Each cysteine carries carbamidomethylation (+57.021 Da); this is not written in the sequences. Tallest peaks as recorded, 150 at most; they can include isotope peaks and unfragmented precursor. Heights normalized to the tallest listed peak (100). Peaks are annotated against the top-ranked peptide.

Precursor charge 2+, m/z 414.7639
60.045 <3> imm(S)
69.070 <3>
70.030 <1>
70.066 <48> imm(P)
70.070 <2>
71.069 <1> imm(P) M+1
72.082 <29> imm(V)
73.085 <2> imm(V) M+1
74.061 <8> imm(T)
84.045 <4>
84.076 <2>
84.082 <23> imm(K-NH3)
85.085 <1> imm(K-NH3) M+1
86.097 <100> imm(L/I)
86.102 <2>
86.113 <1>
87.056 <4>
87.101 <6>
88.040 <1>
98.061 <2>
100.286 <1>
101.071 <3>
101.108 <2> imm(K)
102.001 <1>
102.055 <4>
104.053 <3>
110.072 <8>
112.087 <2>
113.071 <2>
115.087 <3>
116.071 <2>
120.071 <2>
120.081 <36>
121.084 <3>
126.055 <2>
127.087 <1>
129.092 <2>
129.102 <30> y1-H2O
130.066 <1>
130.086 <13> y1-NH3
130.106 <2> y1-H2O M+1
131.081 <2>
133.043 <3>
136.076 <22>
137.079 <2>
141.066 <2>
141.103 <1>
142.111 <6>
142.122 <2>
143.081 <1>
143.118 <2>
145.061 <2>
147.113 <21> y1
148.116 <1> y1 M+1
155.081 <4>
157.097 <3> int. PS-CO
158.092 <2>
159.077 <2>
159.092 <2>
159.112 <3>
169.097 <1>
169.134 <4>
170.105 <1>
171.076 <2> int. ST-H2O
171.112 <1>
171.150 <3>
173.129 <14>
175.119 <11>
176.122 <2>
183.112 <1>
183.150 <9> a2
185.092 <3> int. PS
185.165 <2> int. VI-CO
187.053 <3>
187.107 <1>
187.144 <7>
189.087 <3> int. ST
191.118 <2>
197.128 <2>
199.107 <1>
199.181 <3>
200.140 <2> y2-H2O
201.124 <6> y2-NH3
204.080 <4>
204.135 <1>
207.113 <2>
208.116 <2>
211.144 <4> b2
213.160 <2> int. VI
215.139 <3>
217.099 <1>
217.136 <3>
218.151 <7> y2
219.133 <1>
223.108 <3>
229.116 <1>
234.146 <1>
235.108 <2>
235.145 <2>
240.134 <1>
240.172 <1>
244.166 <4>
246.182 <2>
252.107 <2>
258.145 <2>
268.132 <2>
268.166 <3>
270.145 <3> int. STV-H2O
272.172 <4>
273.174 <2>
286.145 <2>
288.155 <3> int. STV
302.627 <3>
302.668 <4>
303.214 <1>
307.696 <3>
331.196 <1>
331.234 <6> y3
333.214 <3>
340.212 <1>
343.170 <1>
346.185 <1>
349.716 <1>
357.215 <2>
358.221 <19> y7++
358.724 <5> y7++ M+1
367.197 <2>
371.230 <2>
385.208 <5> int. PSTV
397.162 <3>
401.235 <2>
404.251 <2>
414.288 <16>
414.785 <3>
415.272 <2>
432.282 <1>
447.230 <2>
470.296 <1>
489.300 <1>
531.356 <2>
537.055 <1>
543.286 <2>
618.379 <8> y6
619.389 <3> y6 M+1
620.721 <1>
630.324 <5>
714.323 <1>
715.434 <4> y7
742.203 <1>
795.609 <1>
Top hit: LPSTVIAK
How sure: very strong, 99%
PTMs: none | Calculated monoisotopic mass: 827.5117 Da | Precursor error: +1.9 ppm | Protein match: 1-acyl-sn-glycerol-3-phosphate acyltransferase (EmuJ_000233900, A0A087W1X6) | Location: 111-118

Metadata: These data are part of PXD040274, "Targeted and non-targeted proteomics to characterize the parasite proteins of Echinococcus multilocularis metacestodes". The biological source of the sample is Echinococcus multilocularis. Recorded for this sample: material: metacestode vesicle tissue; method: nanoLC C18, Q Exactive, data-dependent label-free. Cleavage enzyme: trypsin. These are HCD spectra.